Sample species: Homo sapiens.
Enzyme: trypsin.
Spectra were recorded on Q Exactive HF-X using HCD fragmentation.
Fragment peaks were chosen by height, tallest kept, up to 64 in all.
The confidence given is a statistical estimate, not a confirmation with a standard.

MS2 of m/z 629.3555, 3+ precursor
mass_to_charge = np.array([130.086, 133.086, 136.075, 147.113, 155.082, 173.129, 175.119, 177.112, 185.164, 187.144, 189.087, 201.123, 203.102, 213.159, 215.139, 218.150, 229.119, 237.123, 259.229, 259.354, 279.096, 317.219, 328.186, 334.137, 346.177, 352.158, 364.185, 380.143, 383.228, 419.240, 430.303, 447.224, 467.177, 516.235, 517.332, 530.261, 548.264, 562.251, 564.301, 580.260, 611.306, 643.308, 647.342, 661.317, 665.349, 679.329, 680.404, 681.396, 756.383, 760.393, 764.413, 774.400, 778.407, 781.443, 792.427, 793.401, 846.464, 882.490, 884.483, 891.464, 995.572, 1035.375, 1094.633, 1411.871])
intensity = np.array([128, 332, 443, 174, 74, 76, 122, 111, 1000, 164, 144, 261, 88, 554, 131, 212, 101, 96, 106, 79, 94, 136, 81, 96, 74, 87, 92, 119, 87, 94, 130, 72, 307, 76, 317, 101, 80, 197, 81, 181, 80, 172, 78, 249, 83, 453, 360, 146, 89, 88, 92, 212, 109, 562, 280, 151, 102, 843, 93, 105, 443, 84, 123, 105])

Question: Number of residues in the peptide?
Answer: 17 residues long.

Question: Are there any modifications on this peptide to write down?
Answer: No, none to report.

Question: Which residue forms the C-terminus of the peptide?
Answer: K = lysine.

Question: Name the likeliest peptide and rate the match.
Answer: VLSTYDIVITTYSLVAK
Match confidence: 99%

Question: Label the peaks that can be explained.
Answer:
m/z 147.11: y1 +K
m/z 218.15: y2 +A
m/z 317.22: y3 +V
m/z 430.30: y4 +L
m/z 517.33: y5 +S
m/z 680.40: y6 +Y
m/z 781.44: y7 +T
m/z 882.49: y8 +T
m/z 995.57: y9 +I
m/z 1094.63: y10 +V
m/z 213.16: b2 +VL
m/z 564.30: b5 +STY
m/z 679.33: b6 +D
m/z 792.43: b7 +I
m/z 130.09: y1-NH3
m/z 201.12: y2-NH3
m/z 764.41: y7-NH3
m/z 383.23: b4-H2O
m/z 661.32: b6-H2O
m/z 774.40: b7-H2O
m/z 185.16: a2
m/z 187.14: internal-IT-CO
m/z 189.09: internal-ST
m/z 203.10: internal-TT
m/z 215.14: internal-IT
m/z 229.12: internal-DI
m/z 279.10: internal-YD
m/z 328.19: internal-DIV
m/z 346.18: internal-YSL-H2O
m/z 364.19: internal-YSL
m/z 380.14: internal-TYD
m/z 467.18: internal-STYD
m/z 136.08: imm Y

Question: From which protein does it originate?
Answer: Transcription termination factor 2 (TTF2, Q9UNY4), residues 685 to 701.